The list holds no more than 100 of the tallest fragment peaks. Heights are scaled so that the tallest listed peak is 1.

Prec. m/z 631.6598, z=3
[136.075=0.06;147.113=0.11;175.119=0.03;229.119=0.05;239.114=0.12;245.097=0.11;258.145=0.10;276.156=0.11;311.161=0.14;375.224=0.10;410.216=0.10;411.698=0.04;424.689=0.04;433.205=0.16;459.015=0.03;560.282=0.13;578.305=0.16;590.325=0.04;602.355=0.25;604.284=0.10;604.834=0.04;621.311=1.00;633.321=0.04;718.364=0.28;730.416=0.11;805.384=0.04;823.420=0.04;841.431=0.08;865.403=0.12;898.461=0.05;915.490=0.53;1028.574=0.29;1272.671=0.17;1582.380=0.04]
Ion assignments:
* 147.113 = y(1)
* 229.119 = internal VE
* 239.114 = b(2)
* 245.097 = internal PM[Oxidation]
* 258.145 = y(2)-H2O
* 276.156 = y(2)
* 311.161 = b(5)++
* 375.224 = y(3)
* 410.216 = b(3)
* 424.689 = b(7)-NH3++
* 433.205 = b(7)++
* 602.355 = y(6)
* 604.284 = b(5)-NH3
* 621.311 = b(5)
* 718.364 = b(6)
* 730.416 = y(7)
* 841.431 = y(8)-NH3
* 865.403 = b(7)
* 898.461 = y(9)-NH3
* 915.490 = y(9)
* 1028.574 = y(10)
* 1272.671 = y(12)
Proposed peptide: HTK[Carbamyl]PNPM[Oxidation]LGQQGGIVEK (very likely)
Mods: carbamylation on K3 and oxidation on M7
Molecular formula: C80H133N25O26S
Monoisotopic mass: 1891.9574 Da
Mass error: +0.1 ppm
Share of listed intensity explained: 86%
Bond coverage: 11 of 16
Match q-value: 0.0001
From protein: Large ribosomal subunit protein uL24 (rplX, Q9HWE6)
Position in protein: 44-60
Residues the ladder does not order: H1-T2, P4-N5, G9-Q10, G12-I14

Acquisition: The specimen is from Pseudomonas aeruginosa BWHPSA046. Recorded for this sample: strain: PAO1; material: total cell lysate; extract: streptavidin enrichment of desthiobiotin-clicked proteins. Proteins were digested with trypsin. Tandem mass spectra were obtained on Q Exactive Plus. Peaks come from MaxQuant's processed lists, in which most multiply charged fragments are given as 1+.